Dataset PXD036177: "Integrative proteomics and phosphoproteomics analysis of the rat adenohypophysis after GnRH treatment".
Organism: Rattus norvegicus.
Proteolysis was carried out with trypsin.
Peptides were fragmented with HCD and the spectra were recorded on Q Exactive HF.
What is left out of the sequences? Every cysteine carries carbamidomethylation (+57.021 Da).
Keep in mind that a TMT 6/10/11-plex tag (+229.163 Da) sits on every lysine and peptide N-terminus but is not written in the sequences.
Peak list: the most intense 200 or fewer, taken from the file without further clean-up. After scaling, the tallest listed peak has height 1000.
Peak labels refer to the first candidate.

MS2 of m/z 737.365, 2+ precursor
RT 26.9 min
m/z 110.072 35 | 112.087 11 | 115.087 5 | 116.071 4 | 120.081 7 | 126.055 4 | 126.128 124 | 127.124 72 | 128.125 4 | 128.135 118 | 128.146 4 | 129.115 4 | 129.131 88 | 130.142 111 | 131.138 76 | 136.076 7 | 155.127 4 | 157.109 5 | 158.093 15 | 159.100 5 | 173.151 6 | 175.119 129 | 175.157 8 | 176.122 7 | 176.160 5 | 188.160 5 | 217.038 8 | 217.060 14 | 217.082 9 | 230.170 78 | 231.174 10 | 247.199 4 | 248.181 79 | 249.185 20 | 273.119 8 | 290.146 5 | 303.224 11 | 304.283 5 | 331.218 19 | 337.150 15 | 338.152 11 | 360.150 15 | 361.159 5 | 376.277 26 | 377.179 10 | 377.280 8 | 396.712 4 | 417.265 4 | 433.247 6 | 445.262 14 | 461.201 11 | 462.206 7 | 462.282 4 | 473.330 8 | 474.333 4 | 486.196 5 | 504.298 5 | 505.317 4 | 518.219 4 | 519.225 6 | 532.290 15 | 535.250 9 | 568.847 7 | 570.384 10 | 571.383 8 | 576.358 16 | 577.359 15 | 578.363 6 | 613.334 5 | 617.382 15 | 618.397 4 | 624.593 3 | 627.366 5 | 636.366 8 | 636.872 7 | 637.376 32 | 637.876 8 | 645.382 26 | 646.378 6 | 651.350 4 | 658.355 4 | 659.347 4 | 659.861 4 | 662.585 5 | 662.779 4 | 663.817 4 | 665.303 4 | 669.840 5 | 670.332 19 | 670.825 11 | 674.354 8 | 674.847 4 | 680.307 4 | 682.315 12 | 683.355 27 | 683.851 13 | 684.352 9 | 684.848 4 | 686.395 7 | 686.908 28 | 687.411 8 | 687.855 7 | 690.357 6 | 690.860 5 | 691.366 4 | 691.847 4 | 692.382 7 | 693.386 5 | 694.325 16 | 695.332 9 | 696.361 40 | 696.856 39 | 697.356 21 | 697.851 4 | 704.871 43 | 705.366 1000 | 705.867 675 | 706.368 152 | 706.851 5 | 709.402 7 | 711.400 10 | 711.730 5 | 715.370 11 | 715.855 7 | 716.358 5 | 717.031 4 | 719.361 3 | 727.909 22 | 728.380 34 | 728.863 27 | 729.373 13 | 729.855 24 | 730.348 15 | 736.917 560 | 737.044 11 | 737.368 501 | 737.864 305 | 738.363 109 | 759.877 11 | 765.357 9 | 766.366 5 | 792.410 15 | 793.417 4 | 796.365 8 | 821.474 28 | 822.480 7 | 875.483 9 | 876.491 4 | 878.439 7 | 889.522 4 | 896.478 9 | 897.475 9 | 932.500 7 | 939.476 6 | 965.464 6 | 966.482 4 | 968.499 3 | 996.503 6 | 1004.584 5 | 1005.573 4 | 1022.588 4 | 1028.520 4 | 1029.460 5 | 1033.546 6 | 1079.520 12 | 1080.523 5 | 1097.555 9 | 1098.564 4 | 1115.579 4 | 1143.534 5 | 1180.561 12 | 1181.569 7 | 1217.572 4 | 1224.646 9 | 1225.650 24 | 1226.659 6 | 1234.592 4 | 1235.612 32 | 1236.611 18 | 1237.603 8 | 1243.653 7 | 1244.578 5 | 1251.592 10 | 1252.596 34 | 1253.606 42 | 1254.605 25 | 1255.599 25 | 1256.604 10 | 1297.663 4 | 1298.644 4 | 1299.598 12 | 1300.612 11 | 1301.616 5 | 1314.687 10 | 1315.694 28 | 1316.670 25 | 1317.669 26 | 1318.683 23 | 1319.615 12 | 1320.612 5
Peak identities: y1 (175.119), y2 (290.146), y3 (377.179), y5 (535.250), y6 (682.315), y9 (1029.460), b1 (331.218), b2 (445.262), b3 (532.290), b4 (645.382), b5 (792.410), b6 (939.476), b7 (996.503), b8 (1097.555), b10 (1299.598), y1-H2O (157.109), y1-NH3 (158.093), y2-NH3 (273.119), y3-NH3 (360.150), y4-NH3 (461.201), y5-NH3 (518.219), y7-CH4SO (765.357), y8-CH4SO (878.439), y9-CH4SO (965.464), b4-H2O (627.366), b6-CH4SO (875.483), b7-CH4SO (932.500), b8-CH4SO (1033.546), b8-H2O (1079.520), b10-CH4SO (1235.612), a1 (303.224), a2 (417.265), a3 (504.298), a4 (617.382), p-CH4SO++ (705.366), p-NH3++ (728.863), p++ (737.368), imm(R-NH3) (112.087), imm(F) (120.081), imm(R) (129.115), tag ion (230.170), reporter (126.128), reporter (127.124), reporter (128.125), reporter (128.135), reporter (129.131), reporter (130.142), reporter (131.138), y1 13C (176.122), tag ion 13C (231.174), y4-NH3 13C (462.206), p-CH4SO++ 13C (705.867), p-CH4SO++ 13C2 (706.368), p++ 13C (737.864), p++ 13C2 (738.363), y7-CH4SO 13C (766.366), b5 13C (793.417), b6-CH4SO 13C (876.491), b8-H2O 13C (1080.523), b8 13C (1098.564), b10-CH4SO 13C (1236.611), b10 13C (1300.612), b10 13C2 (1301.616)
Possible peptides:
#1 TNSLM(+15.99)FGTSDR (confidence 80%)
#2 anything else (confidence 20%)
Neutral mass: 1472.715 Da